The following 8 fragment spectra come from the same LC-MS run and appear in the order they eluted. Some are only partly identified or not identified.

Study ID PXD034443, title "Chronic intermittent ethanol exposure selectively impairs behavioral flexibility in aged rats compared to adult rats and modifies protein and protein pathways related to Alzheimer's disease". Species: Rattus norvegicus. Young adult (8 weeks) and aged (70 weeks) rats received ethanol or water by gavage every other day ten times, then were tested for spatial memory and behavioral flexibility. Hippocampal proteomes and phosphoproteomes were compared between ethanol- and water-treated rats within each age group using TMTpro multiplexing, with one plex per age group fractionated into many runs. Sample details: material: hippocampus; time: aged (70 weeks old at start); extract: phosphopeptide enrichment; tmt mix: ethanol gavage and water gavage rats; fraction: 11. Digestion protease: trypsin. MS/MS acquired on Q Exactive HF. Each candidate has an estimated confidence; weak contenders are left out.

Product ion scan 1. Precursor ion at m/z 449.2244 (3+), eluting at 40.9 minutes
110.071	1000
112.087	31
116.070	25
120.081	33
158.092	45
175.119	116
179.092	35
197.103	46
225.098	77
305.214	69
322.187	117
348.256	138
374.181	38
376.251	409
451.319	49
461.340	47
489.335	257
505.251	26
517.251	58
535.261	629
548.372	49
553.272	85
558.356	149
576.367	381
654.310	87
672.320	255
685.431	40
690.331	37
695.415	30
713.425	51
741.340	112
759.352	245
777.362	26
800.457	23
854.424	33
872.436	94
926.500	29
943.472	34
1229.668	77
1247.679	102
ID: [+304.2071]-AISHSGS[+79.9663]FR
Estimated confidence: 0.95
Fragment annotation:
imm. H: 110.07
imm. R-NH3: 112.09
imm. F: 120.08
y1-NH3: 158.09
y1: 175.12
int(SH-CO): 197.10
int(SH): 225.10
cleaved tag: 305.21
y2: 322.19
a1: 348.26
b1: 376.25
a2: 461.34
b2: 489.34
y5-H3PO4: 535.26
a3: 548.37
b3-H2O: 558.36
b3: 576.37
y6-H3PO4: 672.32
a4: 685.43
b4-H2O: 695.42
b4: 713.43
y7-H3PO4: 759.35
b5: 800.46
y8-H3PO4: 872.44
b7-H3PO4: 926.50

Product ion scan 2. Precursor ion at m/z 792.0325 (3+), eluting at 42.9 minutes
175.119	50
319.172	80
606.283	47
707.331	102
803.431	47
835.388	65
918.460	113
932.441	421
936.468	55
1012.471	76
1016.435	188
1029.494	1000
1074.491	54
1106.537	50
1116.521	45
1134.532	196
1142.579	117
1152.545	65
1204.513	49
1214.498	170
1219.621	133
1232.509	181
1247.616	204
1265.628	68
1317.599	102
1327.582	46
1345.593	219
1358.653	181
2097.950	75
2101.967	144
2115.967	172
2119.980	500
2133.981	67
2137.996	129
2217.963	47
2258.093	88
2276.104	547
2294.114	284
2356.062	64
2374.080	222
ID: [+304.2071]-GSRS[+79.9663]EDSELPPQTASEGSR
Estimated confidence: 0.50
Close rivals: [+304.2071]-GS[+79.9663]RSEDSELPPQTASEGSR - 0.50
These differ only in where the modification sits.
Fragment annotation for the first candidate:
y1: 175.12
y3: 319.17
y6: 606.28
y7: 707.33
b5-H3PO4: 803.43
y8: 835.39
b6-H3PO4: 918.46
y9: 932.44
y10-NH3: 1012.47
b6: 1016.44
y10: 1029.49
b8-H3PO4: 1134.53
y11: 1142.58
a8: 1204.51
b8-H2O: 1214.50
b8: 1232.51
b9-H3PO4: 1247.62
a9: 1317.60
b9-H2O: 1327.58
b9: 1345.59
y13: 1358.65
parent: 2374.08

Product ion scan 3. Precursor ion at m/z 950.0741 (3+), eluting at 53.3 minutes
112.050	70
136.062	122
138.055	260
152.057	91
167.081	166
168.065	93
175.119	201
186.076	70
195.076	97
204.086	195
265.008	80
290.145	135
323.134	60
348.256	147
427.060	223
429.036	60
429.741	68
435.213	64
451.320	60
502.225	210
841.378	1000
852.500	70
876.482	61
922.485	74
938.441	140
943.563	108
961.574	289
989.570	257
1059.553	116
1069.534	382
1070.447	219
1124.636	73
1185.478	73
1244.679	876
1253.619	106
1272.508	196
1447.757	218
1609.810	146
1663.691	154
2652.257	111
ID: [+304.2071]-RGS[+79.9663]TTSIPS[+79.9663]PQSDGGDPNQPDDR
Estimated confidence: 0.35
Close rivals: [+304.2071]-RGSTT[+79.9663]SIPS[+79.9663]PQSDGGDPNQPDDR - 0.20; [+304.2071]-RGST[+79.9663]TSIPS[+79.9663]PQSDGGDPNQPDDR - 0.20; [+304.2071]-RGSTTS[+79.9663]IPS[+79.9663]PQSDGGDPNQPDDR - 0.10
These differ only in where the modification sits.
Fragment annotation for the first candidate:
y1: 175.12
y2: 290.15
b5-H2O++: 435.21
y4: 502.23
y7: 841.38
b6-H3PO4: 876.48
b7-H3PO4: 989.57
b7-H2O: 1069.53
y10: 1070.45
y11: 1185.48
b9-H3PO4: 1253.62
y12: 1272.51
y16-H3PO4: 1663.69

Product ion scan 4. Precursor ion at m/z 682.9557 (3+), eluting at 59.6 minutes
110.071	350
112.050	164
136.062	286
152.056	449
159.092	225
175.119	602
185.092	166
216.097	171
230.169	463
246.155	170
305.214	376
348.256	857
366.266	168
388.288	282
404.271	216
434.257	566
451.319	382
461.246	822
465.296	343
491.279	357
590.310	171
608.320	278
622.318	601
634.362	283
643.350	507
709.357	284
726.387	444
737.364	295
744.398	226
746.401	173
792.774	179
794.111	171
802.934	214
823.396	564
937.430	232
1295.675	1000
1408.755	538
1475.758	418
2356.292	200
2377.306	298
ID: [+304.2071]-EGMSNNS[+79.9663]TTS[+79.9663]ISQAR
Estimated confidence: 0.55
Close rivals: [+304.2071]-EGMSNNST[+79.9663]TS[+79.9663]ISQAR - 0.40
These differ only in where the modification sits.
Fragment annotation for the first candidate:
y1: 175.12
y2: 246.16
cleaved tag: 305.21
b1: 434.26
y4: 461.25
b2: 491.28
b3: 622.32
y6-H3PO4: 643.35
b4: 709.36
y7-H3PO4: 744.40
b5: 823.40
b6: 937.43

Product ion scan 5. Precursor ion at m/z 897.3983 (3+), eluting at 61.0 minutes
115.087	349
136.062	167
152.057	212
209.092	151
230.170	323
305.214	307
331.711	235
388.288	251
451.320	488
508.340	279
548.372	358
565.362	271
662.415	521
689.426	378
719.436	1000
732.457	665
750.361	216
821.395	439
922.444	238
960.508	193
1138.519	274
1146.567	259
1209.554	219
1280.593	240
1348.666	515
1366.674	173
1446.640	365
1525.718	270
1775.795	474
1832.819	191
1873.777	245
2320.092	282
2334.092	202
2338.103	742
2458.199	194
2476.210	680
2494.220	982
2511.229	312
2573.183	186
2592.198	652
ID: [+304.2071]-LRDSTSS[+79.9663]AEDGEGS[+79.9663]DGPGGK[+304.2071]
Estimated confidence: 0.35
Close rivals: [+304.2071]-LRDSTS[+79.9663]SAEDGEGS[+79.9663]DGPGGK[+304.2071] - 0.30; [+304.2071]-LRDST[+79.9663]SSAEDGEGS[+79.9663]DGPGGK[+304.2071] - 0.10; [+304.2071]-LRDS[+79.9663]TSSAEDGEGS[+79.9663]DGPGGK[+304.2071] - 0.10
These differ only in where the modification sits.
Fragment annotation for the first candidate:
cleaved tag: 305.21
y4++: 331.71
y1: 451.32
y2: 508.34
y3: 565.36
y4: 662.42
b3: 689.43
y5: 719.44
y8-H3PO4: 960.51
y10-H3PO4: 1146.57
b10-H3PO4: 1348.67
b10: 1446.64
b15-H3PO4: 1873.78

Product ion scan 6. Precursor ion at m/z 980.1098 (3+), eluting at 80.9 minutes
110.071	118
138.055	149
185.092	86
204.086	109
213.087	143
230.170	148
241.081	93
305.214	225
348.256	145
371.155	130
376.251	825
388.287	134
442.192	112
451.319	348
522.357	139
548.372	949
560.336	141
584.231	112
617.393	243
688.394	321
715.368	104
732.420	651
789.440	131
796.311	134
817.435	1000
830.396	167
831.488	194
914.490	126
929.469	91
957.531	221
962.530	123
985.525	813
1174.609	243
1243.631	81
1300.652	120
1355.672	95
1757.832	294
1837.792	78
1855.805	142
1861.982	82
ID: [+304.2071]-APSQEPAPSGESGS[+79.9663]PDMVDS[+79.9663]PK[+304.2071]
Estimated confidence: 0.80
Close rivals: [+304.2071]-APSQEPAPSGES[+79.9663]GSPDMVDS[+79.9663]PK[+304.2071] - 0.15
These differ only in where the modification sits.
Fragment annotation for the first candidate:
int(PS): 185.09
int(PD): 213.09
cleaved tag: 305.21
a1: 348.26
int(PSGE): 371.16
b1: 376.25
int(PSQE): 442.19
y1: 451.32
y2: 548.37
b3: 560.34
y3-H3PO4: 617.39
b4: 688.39
y3: 715.37
y4-H3PO4: 732.42
a5: 789.44
b5: 817.44
y4: 830.40
y5-H3PO4: 831.49
b6: 914.49
y5: 929.47
a7: 957.53
y6-H3PO4: 962.53
b7: 985.53
y8-H3PO4: 1174.61
b11: 1355.67
y15-H3PO4: 1855.81

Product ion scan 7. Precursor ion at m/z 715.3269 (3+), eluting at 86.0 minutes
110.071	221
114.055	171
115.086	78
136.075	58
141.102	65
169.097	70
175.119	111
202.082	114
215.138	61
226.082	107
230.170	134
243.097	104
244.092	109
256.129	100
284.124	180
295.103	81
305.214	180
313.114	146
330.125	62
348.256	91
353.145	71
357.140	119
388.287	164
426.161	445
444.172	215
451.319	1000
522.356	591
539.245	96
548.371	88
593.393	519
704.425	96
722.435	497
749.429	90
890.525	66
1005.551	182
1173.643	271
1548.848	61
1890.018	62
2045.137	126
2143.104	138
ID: [+42.0106]-AENSLSDGGPADS[+79.9663]VEAAK[+304.2071]
Estimated confidence: 0.98
Fragment annotation:
b1: 114.06
int(PA-CO): 141.10
int(PA): 169.10
int(NS): 202.08
int(EN-H2O): 226.08
b2: 243.10
int(EN): 244.09
int(PAD): 284.12
cleaved tag: 305.21
b3: 357.14
b4-H2O: 426.16
b4: 444.17
y1: 451.32
y2: 522.36
b5-H2O: 539.25
y3: 593.39
y4-H2O: 704.43
y4: 722.44
y6-H3PO4: 890.53
y7-H3PO4: 1005.55
y9-H3PO4: 1173.64

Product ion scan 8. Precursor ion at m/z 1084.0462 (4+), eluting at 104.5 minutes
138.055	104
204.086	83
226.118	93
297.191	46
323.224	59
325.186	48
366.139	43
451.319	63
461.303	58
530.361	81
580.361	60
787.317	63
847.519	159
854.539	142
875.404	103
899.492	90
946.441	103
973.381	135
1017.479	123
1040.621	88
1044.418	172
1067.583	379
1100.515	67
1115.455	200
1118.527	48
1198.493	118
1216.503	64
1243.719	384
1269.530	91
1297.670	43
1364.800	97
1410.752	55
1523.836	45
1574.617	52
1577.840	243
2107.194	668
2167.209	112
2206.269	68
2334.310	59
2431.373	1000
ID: [+304.2071]-S[+79.9663]EGEGEAATADDGAASVPGAVPK[+304.2071]PWQVPAPASEVQIR
Estimated confidence: 0.90
Fragment annotation:
int(PGA): 226.12
int(QVP): 325.19
int(PK[+304.2071]): 530.36
b4: 787.32
int(PGAVPK[+304.2071]): 854.54
b6-H3PO4: 875.40
y8: 899.49
b7-H3PO4: 946.44
b6: 973.38
b8-H3PO4: 1017.48
int(PK[+304.2071]PWQV): 1040.62
b7: 1044.42
y10: 1067.58
b8: 1115.46
b9-H3PO4: 1118.53
b9-H2O: 1198.49
b9: 1216.50
b10-H2O: 1269.53
b13: 1574.62
y14: 1577.84
y16: 2107.19
y17: 2206.27
y19: 2334.31
y20: 2431.37